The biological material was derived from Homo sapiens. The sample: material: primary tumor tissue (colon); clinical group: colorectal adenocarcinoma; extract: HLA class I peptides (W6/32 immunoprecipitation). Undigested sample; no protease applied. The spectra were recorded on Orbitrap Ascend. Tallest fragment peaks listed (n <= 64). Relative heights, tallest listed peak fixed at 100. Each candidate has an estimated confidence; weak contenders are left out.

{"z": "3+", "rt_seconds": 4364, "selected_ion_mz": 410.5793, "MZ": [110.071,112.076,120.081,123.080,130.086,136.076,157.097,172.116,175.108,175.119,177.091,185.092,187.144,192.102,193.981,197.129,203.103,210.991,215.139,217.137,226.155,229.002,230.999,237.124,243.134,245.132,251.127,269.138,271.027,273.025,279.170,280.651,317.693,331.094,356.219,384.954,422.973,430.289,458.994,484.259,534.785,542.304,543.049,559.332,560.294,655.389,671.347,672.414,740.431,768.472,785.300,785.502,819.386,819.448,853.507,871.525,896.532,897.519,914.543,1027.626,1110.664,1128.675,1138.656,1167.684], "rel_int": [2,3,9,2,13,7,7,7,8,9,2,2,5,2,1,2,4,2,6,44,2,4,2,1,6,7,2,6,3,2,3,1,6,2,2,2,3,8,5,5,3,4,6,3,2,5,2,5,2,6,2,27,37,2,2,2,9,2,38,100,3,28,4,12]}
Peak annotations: {"175.119": "y_1", "430.289": "y_3", "559.332": "y_4", "672.414": "y_5", "785.502": "y_6", "914.543": "y_7", "1027.626": "y_8", "1128.675": "y_9", "203.103": "b_2", "542.304": "y_4-17", "655.389": "y_5-17", "768.472": "y_6-17", "896.532": "y_7-18", "897.519": "y_7-17", "1110.664": "y_9-18", "185.092": "b_2-18", "175.108": "a_2", "187.144": "int TL-28", "197.129": "int TL-18", "215.139": "int TL", "243.134": "int LE", "356.219": "int LEL"}
ID: TTLELLEVRR
Estimated confidence: 0.99
Mods: none
Monoisotopic mass: 1228.7139 Da
Bonds covered: 8 of 9
Order not shown by the fragments: V8-R9